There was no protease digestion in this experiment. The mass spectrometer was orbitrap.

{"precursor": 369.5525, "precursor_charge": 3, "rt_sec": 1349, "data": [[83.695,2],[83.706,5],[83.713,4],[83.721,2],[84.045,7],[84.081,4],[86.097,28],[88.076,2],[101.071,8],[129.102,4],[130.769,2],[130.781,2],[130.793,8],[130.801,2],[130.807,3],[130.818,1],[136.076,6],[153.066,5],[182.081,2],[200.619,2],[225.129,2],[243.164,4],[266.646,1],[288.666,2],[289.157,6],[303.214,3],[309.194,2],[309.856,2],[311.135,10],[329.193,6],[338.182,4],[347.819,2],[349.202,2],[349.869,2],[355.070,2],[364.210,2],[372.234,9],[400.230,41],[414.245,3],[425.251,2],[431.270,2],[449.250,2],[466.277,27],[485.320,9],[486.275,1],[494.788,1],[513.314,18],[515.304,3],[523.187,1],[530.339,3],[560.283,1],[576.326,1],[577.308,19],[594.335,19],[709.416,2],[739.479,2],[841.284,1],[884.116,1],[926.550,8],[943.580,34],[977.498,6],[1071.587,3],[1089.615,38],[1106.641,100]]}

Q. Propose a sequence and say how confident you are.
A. {"TRAALQKRY": "confident"}

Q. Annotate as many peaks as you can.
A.
m/z 84.05: imm. Q-NH3
m/z 84.08: imm. K-NH3
m/z 86.10: imm. L/I
m/z 101.07: imm. Q
m/z 136.08: imm. Y
m/z 182.08: y(1)
m/z 200.62: b(4)++
m/z 225.13: y(3)-NH3++
m/z 289.16: y(4)-NH3++
m/z 329.19: b(3)
m/z 338.18: y(2)
m/z 372.23: a(4)
m/z 400.23: b(4)
m/z 425.25: y(7)++
m/z 449.25: y(3)-NH3
m/z 466.28: y(3)
m/z 485.32: a(5)
m/z 494.79: y(8)-NH3++
m/z 513.31: b(5)
m/z 576.33: y(4)-H2O
m/z 577.31: y(4)-NH3
m/z 594.34: y(4)
m/z 1106.64: p

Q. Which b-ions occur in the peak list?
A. b3, b4 and b5.

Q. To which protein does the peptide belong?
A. Rho-related GTP-binding protein RhoB (RHOB, P62745), residues 175 to 183.

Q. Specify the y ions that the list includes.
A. y1, y2, y3, y4 and y7.

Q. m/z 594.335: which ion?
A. At m/z 594.335: y(4), corresponding to the last 4 residues (QKRY), charge 1+.